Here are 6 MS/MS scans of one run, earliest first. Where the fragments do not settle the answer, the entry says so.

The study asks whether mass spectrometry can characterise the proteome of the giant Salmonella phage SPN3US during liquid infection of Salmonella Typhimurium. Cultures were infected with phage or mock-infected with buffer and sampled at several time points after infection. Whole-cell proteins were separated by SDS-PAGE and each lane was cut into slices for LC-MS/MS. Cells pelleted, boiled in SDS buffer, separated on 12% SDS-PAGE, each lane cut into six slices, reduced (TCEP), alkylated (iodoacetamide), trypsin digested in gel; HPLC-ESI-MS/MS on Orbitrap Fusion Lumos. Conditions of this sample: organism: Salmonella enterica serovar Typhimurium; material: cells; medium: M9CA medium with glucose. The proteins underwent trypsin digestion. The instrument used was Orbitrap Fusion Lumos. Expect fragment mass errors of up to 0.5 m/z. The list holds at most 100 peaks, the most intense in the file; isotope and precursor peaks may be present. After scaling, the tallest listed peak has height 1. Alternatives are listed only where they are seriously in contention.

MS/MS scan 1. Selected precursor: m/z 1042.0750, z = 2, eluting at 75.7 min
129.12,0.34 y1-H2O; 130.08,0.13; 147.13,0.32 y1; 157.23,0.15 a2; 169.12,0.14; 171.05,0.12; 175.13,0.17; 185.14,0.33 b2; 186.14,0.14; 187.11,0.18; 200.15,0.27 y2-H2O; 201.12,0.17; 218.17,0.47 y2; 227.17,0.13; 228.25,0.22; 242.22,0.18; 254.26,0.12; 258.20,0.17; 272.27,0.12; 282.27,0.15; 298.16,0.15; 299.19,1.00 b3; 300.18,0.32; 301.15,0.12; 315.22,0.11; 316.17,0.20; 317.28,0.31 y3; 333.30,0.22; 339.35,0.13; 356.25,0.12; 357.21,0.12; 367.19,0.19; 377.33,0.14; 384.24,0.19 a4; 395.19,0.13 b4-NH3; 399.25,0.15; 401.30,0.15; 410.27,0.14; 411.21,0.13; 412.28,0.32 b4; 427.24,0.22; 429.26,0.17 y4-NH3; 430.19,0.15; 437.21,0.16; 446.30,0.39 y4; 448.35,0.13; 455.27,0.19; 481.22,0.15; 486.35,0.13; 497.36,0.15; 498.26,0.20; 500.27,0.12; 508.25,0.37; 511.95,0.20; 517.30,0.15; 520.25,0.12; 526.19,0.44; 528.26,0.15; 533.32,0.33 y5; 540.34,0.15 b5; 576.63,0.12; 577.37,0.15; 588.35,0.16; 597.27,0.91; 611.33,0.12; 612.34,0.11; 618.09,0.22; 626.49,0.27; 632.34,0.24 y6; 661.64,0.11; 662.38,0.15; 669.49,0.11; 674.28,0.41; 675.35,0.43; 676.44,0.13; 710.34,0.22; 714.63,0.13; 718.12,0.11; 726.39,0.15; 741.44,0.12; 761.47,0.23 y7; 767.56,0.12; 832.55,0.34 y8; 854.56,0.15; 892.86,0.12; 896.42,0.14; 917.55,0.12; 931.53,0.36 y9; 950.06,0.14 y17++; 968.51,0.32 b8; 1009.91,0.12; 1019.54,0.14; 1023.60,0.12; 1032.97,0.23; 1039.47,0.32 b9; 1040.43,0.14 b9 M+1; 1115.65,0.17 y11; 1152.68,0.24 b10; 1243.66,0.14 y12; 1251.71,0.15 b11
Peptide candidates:
1. ALNLQDK(+57.02)QAIVAEVSEVAK: good, 85%
Mass error: +1.6 ppm

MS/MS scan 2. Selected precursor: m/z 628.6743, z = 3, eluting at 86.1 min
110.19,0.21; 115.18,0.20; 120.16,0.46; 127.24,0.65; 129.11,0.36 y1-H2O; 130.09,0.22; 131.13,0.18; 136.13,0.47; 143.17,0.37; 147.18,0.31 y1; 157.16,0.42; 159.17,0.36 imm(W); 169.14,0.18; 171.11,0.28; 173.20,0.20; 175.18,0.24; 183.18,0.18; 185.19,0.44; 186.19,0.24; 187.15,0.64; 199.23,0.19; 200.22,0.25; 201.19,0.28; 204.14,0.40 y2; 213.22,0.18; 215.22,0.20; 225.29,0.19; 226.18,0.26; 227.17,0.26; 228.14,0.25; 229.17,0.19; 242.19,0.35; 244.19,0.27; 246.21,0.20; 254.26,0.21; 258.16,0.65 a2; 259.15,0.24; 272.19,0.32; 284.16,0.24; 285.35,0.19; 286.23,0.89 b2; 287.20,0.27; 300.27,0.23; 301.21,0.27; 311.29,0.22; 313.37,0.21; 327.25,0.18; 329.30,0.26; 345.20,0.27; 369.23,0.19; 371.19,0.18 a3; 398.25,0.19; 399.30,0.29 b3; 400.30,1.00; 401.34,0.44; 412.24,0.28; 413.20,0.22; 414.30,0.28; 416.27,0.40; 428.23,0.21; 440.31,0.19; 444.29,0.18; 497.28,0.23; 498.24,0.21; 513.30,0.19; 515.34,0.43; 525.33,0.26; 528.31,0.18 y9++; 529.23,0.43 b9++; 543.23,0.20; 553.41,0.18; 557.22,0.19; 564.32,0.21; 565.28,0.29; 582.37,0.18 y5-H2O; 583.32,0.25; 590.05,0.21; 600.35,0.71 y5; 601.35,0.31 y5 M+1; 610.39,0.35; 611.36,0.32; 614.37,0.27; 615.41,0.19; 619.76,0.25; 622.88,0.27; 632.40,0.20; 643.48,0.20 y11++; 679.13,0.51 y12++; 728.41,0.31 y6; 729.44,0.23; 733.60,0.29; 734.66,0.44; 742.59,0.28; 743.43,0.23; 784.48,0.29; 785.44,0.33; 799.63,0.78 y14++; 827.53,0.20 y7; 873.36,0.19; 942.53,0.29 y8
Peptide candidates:
1. VWLQADDIDVKPWLGK with an M+1 precursor: firm, 99%

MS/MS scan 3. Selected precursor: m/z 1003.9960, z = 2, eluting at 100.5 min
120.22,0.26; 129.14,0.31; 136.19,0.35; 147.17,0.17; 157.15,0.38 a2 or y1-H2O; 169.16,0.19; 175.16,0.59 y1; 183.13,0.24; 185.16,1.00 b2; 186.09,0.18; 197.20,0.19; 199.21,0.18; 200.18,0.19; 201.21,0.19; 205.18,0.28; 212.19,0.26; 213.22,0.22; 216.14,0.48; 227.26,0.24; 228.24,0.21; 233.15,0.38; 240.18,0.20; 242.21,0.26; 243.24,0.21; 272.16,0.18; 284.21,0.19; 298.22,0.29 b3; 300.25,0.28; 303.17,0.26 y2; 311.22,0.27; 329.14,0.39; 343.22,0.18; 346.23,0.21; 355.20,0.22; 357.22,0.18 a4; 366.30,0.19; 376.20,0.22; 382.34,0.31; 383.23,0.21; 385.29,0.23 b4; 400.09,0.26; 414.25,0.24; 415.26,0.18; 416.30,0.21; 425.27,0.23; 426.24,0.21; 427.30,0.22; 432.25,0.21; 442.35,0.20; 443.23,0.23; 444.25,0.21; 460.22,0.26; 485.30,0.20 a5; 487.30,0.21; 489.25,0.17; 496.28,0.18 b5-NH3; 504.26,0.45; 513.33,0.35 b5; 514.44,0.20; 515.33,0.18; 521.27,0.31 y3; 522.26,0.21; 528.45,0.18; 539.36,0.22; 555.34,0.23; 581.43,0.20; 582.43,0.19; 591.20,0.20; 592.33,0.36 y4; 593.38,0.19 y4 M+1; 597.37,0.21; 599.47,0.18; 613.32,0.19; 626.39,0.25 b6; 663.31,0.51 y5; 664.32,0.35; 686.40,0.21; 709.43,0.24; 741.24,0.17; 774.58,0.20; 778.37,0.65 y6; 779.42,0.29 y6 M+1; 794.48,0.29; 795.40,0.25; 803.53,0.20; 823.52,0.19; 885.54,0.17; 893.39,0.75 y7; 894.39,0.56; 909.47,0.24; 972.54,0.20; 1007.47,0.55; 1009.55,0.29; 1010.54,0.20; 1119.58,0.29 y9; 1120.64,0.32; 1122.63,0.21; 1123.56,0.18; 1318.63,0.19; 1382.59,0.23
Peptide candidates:
1. IAISQLDM(+15.99)LLDDAAW(+31.99)QR: good, 90%
Mass error: -0.2 ppm

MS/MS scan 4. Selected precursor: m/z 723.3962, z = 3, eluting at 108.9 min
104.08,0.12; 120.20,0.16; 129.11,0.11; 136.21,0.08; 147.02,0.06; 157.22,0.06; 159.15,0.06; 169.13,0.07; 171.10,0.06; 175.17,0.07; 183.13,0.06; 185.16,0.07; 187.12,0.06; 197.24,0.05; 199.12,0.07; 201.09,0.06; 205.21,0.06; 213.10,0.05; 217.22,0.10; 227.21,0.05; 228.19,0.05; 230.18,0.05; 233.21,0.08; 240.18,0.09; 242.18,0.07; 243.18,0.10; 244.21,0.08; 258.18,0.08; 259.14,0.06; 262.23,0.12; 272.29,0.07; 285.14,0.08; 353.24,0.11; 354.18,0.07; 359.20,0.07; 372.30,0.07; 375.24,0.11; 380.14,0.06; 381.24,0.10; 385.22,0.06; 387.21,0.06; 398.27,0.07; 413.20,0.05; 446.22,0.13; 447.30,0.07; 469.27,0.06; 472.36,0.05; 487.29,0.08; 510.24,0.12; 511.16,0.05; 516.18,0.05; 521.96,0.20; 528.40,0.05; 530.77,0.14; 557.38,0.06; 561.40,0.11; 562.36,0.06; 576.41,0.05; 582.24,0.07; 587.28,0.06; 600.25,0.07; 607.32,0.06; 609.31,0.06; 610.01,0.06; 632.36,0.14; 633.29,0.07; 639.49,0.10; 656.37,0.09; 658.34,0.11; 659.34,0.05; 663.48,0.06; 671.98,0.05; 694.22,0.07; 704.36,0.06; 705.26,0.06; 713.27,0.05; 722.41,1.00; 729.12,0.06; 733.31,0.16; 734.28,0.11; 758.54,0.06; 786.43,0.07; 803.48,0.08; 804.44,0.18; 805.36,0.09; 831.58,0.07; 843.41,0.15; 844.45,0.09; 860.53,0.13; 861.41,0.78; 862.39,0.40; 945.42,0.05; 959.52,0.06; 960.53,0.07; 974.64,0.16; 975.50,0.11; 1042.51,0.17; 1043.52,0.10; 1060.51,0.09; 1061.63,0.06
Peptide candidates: not identified

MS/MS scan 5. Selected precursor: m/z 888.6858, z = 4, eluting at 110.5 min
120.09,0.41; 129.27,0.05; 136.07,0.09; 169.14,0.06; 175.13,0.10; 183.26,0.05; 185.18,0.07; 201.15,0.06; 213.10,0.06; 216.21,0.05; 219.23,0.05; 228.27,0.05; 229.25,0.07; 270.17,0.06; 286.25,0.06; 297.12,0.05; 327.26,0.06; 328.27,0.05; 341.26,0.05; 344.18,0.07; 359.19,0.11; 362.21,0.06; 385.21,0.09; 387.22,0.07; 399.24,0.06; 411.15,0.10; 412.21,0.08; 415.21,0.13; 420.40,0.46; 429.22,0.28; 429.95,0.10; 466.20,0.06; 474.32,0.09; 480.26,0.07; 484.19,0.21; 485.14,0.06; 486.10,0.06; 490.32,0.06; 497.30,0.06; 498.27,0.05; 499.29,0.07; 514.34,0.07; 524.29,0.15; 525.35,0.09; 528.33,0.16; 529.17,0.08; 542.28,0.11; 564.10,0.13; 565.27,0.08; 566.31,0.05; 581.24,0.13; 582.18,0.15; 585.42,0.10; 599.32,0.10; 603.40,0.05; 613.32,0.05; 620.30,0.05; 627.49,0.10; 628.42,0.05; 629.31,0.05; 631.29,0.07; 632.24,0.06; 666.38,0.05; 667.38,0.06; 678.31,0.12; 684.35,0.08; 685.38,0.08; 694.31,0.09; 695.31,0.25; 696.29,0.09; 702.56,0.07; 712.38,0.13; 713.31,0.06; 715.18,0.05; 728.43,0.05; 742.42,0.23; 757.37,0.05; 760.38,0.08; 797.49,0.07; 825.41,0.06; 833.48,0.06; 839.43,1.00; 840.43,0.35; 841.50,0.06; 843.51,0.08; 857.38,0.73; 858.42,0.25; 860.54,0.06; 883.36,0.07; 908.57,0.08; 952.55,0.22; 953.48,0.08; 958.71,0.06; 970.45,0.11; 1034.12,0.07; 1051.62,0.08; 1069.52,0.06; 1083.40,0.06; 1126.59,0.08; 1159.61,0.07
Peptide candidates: unassigned

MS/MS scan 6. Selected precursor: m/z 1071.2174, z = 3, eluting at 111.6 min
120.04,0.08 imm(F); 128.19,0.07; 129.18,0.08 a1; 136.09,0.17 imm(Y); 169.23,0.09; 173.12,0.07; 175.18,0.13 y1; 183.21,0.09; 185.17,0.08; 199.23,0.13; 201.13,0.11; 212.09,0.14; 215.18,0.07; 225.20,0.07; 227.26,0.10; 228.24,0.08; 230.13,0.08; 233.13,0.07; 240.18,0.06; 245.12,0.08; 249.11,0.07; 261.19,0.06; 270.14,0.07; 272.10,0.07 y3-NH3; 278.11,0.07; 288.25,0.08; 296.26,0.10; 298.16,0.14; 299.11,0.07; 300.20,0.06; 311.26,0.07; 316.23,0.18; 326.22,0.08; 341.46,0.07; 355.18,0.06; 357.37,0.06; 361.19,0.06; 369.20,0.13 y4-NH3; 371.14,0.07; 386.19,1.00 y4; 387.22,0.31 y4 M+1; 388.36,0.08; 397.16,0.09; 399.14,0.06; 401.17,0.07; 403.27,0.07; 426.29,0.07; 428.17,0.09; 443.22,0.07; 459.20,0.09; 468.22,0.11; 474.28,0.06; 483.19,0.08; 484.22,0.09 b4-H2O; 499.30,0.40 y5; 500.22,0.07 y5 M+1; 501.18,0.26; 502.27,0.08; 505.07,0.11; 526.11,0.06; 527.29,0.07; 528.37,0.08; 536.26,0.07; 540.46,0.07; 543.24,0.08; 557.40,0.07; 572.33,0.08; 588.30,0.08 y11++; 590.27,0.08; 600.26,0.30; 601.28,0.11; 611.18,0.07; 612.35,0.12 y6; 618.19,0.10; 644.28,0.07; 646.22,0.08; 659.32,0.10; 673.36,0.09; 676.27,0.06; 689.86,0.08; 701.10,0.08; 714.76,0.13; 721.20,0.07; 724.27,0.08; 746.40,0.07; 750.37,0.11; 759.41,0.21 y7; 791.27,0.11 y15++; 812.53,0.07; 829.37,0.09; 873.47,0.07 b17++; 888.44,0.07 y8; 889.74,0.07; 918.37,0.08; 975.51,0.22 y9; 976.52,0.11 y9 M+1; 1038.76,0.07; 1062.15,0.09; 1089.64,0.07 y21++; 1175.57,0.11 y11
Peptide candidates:
1. (+43.01)-LC(+57.02)ANVPAQHAIQTALGGYQSISEFILPGGR: fair, 70%
2. (+43.01)-LC(+57.02)ANVPAQHAIQTALGGYQSISEFIIPGGR: speculative, 20%
Leucine and isoleucine cannot be told apart here.